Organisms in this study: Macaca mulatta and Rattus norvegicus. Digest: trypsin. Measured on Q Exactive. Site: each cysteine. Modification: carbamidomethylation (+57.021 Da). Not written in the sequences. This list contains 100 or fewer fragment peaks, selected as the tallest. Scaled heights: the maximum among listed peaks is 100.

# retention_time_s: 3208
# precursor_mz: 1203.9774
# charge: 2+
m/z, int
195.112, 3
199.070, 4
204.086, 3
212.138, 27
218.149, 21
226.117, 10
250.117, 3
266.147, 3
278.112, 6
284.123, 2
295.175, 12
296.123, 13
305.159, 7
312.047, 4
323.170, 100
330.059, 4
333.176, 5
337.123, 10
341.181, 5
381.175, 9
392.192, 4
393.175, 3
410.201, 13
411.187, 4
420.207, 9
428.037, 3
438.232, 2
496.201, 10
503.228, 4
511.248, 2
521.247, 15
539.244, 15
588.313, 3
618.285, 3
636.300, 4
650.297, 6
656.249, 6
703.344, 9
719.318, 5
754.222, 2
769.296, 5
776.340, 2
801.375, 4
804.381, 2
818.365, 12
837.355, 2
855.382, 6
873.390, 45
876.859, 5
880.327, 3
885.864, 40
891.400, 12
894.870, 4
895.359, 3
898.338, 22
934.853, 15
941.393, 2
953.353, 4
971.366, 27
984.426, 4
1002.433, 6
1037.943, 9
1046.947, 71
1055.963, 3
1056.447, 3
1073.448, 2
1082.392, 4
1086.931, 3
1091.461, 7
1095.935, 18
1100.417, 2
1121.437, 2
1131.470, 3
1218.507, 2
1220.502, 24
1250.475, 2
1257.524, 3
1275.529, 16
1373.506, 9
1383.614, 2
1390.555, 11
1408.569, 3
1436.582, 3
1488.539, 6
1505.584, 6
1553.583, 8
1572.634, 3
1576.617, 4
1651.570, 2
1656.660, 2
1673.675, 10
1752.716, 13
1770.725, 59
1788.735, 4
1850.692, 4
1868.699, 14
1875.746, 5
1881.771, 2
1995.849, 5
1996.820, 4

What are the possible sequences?
ESPPQPPADDGSEEPGS(+79.97)ETSDAK
How sure: confident
Not ruled out: -

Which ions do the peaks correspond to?
int. PP	195.112
b2-H2O	199.070
y2	218.149
int. PQ	226.117
int. PPA	266.147
int. PAD	284.123
b3-H2O	296.123
int. PPQ	323.170
y3	333.176
int. PPAD	381.175
b4-H2O	393.175
int. SPPQ	410.201
b4	411.187
y4	420.207
int. PPADD	496.201
a5	511.248
b5	539.244
int. PPQPPA	588.313
b6-H2O	618.285
b6	636.300
y6	650.297
y7-H3PO4	719.318
y8-H3PO4	776.340
b8	804.381
y9-H3PO4	873.390
y18-H3PO4 2+	885.864
y18 2+	934.853
y9-H2O	953.353
y9	971.366
y10-H3PO4	1002.433
y21-H3PO4 2+	1046.947
b11-H2O	1073.448
y10-H2O	1082.392
y21-H2O 2+	1086.931
b11	1091.461
y21 2+	1095.935
y10	1100.417
y11-H3PO4	1131.470
y12-H3PO4	1218.507
y13-H3PO4	1275.529
y13	1373.506
y14-H3PO4	1390.555
b14	1436.582
y14	1488.539
y15-H3PO4	1505.584
b16-H2O	1572.634
y16-H3PO4	1576.617
y17-H3PO4	1673.675
y18-H3PO4	1770.725
y18-H2O	1850.692
y18	1868.699
y20-H3PO4	1995.849

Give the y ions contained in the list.
y2, y3, y4, y6, y9, y10, y13, y14, y18 and y21.

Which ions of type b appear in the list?
b4, b5, b6, b8, b11 and b14.

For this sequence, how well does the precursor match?
By calculation the m/z is 1203.9765, which means an error of +0.8 ppm.